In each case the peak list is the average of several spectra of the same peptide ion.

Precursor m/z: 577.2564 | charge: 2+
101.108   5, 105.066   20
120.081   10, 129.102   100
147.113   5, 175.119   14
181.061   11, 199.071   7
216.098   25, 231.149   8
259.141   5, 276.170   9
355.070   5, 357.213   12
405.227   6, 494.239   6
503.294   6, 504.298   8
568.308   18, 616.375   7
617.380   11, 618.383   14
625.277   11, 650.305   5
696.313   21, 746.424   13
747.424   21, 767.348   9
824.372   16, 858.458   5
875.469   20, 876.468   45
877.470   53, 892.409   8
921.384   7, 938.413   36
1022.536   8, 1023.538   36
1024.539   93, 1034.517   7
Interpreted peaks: y1+ 175.119, y4+ 494.239, y5+ 625.277, y6+ 696.313, y7+ 767.348, y8+ 824.372, y9+ 938.413, b2+ 216.098, y9-NH3+ 921.384, b2-NH3+ 199.071, imm F 120.081
Candidate: SQNGAAMS(fo)FGR
Confidence: confident, 99%
Elemental formula: C46H72N16O17S
Monoisotopic mass: 1152.4982 Da
Explained intensity: 22%
Bonds covered: 7 of 10
Order not shown by the fragments: S1-Q2, S8-G10

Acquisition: Taxon: Escherichia coli. The fragmentation method was HCD.